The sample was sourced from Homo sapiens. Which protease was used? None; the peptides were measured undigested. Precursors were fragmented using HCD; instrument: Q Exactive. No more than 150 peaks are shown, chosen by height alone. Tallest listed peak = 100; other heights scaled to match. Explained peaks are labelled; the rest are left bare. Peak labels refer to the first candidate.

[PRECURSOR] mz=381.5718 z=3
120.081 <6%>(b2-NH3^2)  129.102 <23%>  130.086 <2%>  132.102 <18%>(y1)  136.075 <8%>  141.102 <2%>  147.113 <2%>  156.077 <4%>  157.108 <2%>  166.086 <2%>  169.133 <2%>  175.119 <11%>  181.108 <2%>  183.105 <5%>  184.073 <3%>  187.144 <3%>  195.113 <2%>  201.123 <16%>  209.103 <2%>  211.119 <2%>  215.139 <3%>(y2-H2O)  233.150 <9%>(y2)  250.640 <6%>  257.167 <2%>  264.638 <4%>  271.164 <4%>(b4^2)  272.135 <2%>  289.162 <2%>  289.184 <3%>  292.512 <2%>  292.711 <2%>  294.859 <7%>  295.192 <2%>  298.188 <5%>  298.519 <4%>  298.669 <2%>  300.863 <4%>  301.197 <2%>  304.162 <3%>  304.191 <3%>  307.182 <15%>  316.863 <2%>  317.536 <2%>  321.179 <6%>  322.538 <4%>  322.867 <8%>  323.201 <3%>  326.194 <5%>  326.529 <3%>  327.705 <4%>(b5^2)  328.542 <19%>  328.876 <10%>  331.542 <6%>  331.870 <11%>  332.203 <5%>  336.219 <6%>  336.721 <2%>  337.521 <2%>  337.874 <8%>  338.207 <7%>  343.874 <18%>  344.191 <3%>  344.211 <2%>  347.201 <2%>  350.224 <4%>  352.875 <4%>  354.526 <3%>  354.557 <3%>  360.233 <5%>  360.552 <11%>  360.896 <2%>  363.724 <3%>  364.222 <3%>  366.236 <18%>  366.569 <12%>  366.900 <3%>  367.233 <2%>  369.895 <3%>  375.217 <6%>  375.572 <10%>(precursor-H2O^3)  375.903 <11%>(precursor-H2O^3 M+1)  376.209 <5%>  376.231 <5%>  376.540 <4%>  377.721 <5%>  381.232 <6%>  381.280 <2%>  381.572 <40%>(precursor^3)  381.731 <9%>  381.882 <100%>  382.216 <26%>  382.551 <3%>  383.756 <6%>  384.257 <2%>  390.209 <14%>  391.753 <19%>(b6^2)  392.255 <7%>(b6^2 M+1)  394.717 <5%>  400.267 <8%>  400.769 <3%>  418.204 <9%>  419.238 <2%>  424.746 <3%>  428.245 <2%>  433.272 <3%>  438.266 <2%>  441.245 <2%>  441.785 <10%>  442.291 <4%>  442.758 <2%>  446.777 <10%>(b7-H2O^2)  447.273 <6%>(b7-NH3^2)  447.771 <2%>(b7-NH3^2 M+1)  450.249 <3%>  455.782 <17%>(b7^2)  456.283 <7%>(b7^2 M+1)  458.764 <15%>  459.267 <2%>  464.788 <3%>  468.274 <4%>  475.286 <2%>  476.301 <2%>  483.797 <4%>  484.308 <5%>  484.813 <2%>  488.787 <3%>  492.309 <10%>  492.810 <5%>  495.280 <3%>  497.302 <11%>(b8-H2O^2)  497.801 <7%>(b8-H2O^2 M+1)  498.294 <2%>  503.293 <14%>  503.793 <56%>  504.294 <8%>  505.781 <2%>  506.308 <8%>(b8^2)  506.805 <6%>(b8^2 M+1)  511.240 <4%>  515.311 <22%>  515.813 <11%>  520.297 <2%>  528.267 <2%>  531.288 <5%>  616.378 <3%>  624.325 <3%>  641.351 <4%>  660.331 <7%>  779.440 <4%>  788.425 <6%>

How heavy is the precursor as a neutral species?
Mass (neutral) 1141.694 Da, computed as (m/z − 1.00728) × 3.

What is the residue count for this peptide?
The peptide is 9 residues long.

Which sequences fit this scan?
RVRELKQTL
Estimated confidence: secure, 99%
Probable co-eluting peptide: HARYILTNR, charge 3, m/z 381.88; its peaks: 175.119 [y1]; 209.103 [b2]; 289.162 [y2]; 390.209 [y3]; 503.293 [y4]; 528.267 [b4]; 616.378 [y5]; 641.351 [b5]; 779.440 [y6]